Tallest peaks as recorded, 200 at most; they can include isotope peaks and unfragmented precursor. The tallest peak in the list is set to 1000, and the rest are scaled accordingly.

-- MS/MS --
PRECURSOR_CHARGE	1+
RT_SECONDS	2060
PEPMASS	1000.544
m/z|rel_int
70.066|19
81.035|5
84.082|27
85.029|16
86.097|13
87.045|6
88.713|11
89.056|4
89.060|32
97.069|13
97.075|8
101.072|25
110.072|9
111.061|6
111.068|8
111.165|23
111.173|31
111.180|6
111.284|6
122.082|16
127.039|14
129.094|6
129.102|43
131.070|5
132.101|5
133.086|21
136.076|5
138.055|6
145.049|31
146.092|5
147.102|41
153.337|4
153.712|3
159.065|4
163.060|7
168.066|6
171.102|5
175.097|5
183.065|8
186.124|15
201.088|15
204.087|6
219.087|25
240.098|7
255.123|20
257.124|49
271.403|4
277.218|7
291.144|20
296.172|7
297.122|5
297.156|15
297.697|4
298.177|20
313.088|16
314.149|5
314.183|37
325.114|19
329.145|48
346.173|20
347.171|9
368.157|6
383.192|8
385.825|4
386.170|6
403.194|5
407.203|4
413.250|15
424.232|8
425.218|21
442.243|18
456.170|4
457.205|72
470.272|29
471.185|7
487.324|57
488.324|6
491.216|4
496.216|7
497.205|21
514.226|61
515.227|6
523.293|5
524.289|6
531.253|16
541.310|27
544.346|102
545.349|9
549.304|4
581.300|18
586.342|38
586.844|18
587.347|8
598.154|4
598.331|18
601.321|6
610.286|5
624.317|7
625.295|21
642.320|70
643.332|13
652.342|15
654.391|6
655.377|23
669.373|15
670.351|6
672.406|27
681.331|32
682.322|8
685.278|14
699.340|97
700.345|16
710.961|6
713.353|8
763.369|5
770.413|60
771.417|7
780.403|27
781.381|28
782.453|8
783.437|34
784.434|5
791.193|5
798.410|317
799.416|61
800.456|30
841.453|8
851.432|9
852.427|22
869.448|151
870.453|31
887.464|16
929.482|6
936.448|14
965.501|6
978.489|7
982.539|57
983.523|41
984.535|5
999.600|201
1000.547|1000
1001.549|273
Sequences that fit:
#1 AEQQGKGVAL - confident
PTMs: none | Formula: C42H73N13O15 | Monoisotopic mass: 999.5349 Da | Intensity explained: 70% | Backbone bonds with an ion: 8 of 9 | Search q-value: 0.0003 | Order taken from the database: A1-E2
Fragment matches:
- y1, 132.101
- y5, 487.324
- y6, 544.346
- y7, 672.406
- y8, 800.456
- b2, 201.088
- b3, 329.145
- b4, 457.205
- b5, 514.226
- b6, 642.320
- b7, 699.340
- b8, 798.410
- b9, 869.448
- y7-NH3, 655.377
- y8-NH3, 783.437
- b5-H2O, 496.216
- b6-H2O, 624.317
- b6-NH3, 625.295
- b7-H2O, 681.331
- b7-NH3, 682.322
- b8-H2O, 780.403
- b8-NH3, 781.381
- b9-H2O, 851.432
- b9-NH3, 852.427
- a8, 770.413
- a9, 841.453
- precursor-H2O, 982.539
- precursor-NH3, 983.523
- precursor, 1000.547
- GK internal, 186.124
- QQ internal, 257.124
- QGK internal, 314.183
- EQQ-H2O internal, 368.157
- EQQ internal, 386.170
- QQGK internal, 442.243
- imm K-NH3, 84.082
- imm L/I, 86.097
- imm Q, 101.072
- y5 iso1, 488.324
- b5 iso1, 515.227
- y6 iso1, 545.349
- b7 iso1, 700.345
- a8 iso1, 771.417
- y8-NH3 iso1, 784.434
- b8 iso1, 799.416
- b9 iso1, 870.453
- precursor iso1, 1001.549

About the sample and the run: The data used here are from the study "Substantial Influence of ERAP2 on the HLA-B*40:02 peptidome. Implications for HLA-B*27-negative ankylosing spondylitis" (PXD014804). The sample originates from Homo sapiens. Experimental condition: strain: HMy2.C1R transfected with HLA-B*40:02; material: B lymphoblastoid cells; extract: HLA class I-bound peptides (W6/32 immunoaffinity, acid elution). Undigested sample; no protease applied. Instrument: Q Exactive (fragmentation by HCD).